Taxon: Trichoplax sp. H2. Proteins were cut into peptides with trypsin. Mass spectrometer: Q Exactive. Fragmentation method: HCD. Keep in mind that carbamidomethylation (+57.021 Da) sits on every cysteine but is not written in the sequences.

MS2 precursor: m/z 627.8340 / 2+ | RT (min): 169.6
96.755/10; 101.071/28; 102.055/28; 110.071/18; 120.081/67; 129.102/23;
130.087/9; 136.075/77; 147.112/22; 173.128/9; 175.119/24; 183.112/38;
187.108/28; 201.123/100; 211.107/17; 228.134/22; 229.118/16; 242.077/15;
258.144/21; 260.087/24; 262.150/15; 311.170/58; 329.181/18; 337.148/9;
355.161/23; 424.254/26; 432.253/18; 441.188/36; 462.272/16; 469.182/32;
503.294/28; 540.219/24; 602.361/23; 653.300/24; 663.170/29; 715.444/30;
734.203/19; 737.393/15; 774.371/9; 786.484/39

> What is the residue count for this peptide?
A total of 12 residues.

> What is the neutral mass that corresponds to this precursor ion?
Neutral mass = 2 × (m/z − 1.00728) = 1253.653 Da.

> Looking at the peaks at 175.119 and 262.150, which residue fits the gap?
Spacing 87.031 -> serine (S), residue mass 87.032.

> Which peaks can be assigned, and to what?
y1 +R at 175.119; y2 +S at 262.150; y4 +GI at 432.253; y5 +A at 503.294; y6 +V at 602.361; y7 +L at 715.444; y8 +A at 786.484; y9++ +H at 462.272; b4 at 469.182; b5 +A at 540.219; b6 +L at 653.300; a4 at 441.188; internal-VAG at 228.134; internal-GIS at 258.144; internal-AGIS at 329.181; immonium Q at 101.071; immonium H at 110.071; immonium Y at 136.075

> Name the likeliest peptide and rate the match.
{"[-17.0265]-QYGHALVAGISR": "almost certain, 99%"}

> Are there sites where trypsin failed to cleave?
Missed cleavages: none.

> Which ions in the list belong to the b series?
b4, b5 and b6.